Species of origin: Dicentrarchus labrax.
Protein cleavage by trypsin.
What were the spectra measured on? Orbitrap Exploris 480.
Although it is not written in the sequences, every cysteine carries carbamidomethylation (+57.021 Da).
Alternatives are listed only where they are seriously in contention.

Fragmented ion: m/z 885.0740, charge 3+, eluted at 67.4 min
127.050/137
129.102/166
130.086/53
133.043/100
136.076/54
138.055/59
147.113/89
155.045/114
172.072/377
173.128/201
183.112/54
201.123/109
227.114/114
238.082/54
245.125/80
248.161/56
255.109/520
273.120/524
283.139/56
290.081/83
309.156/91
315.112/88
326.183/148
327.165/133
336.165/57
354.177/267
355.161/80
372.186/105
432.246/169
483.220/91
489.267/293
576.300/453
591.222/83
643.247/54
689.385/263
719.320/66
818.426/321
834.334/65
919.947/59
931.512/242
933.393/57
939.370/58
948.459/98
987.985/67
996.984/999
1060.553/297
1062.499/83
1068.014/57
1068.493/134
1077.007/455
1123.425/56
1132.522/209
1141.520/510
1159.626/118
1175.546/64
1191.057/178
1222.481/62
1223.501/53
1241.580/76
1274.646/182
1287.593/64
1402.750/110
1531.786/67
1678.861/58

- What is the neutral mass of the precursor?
  2652.200 Da, the result of (m/z minus 1.00728) times 3.

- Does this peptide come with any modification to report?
  No modifications to list.

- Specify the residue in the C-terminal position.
  K, that is, lysine.

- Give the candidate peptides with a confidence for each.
  GNTVECPGCFEKDVEIEISGPSTK
Estimated confidence: 99%

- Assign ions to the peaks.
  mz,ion
147.11,y1
248.16,y2
432.25,y4
489.27,y5
576.30,y6
689.39,y7
818.43,y8
931.51,y9
1060.55,y10
1159.63,y11
1274.65,y12
1402.75,y13
1531.79,y14
1678.86,y15
919.95,y16(2+)
948.46,y17(2+)
996.98,y18(2+)
1077.01,y19(2+)
1141.52,y20(2+)
1191.06,y21(2+)
1241.58,y22(2+)
172.07,b2
273.12,b3
372.19,b4
129.10,y1-H2O
130.09,y1-NH3
987.99,y18-H2O(2+)
1068.49,y19-NH3(2+)
1132.52,y20-H2O(2+)
155.05,b2-NH3
255.11,b3-H2O
354.18,b4-H2O
355.16,b4-NH3
483.22,b5-H2O
643.25,b6-H2O
245.13,a3
173.13,TV-CO internal
183.11,TV-H2O internal
201.12,TV internal
290.08,EC internal
315.11,CPG internal
591.22,PGCFE internal
719.32,PGCFEK internal
133.04,immonium C(cam)

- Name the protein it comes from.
  Ig-like domain-containing protein (A0A8C4IS96), residues 341 to 364.

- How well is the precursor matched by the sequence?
  Computed m/z 885.0755, giving -1.7 ppm error.